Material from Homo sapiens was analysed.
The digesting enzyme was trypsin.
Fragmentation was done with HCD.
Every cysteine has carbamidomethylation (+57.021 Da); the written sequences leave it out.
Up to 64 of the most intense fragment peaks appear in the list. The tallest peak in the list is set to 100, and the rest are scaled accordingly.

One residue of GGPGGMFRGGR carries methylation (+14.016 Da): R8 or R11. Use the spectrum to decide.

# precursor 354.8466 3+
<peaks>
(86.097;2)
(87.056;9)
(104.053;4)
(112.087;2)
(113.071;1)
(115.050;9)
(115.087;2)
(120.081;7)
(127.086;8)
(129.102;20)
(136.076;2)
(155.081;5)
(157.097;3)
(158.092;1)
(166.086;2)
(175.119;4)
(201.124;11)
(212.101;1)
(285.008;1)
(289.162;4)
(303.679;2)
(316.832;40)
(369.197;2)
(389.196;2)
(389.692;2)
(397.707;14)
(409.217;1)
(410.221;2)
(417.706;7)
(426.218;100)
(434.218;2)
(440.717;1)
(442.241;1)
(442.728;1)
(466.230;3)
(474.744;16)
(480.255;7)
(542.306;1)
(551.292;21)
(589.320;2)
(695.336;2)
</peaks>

Answer: R8 (GGPGGMFR[+14.0157]GGR). The evidence from y1 at 175.119 and y3 at 289.162 fits R8 and not R11.

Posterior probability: 99%
Assignments:
m/z 426.218: y8²⁺
m/z 316.832: y9³⁺
m/z 474.744: y9²⁺
m/z 397.707: y7²⁺
m/z 87.056: a2
m/z 115.050: b2
m/z 127.086: GP-CO internal
m/z 417.706: y8-NH3²⁺
m/z 120.081: immonium F
m/z 155.081: GP internal
m/z 104.053: immonium M
m/z 175.119: y1
m/z 289.162: y3
m/z 466.230: y9-NH3²⁺
m/z 369.197: y6²⁺
m/z 112.087: immonium R-NH3
m/z 389.196: y7-NH3²⁺
m/z 303.679: y5²⁺
m/z 589.320: y5-NH3
m/z 158.092: y1-NH3
m/z 212.101: b3